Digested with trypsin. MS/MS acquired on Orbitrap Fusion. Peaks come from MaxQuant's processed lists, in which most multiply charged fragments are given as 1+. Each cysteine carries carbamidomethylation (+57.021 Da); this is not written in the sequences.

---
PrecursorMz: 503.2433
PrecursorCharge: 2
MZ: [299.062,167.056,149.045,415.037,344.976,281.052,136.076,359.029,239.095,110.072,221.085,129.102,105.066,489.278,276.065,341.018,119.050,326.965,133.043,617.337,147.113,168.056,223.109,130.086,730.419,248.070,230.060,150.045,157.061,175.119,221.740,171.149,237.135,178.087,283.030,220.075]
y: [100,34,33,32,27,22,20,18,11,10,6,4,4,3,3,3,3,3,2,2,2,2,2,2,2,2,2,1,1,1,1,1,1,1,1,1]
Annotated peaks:
a1	133.043
y1	175.119
a2	248.070
b2	276.065
y5	489.278
y6	617.337
y7	730.419
What it could be: {"CDLQGTGVR": 0.90}
Intensity explained: 4%
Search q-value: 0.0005
Measured neutral mass: 1004.472 Da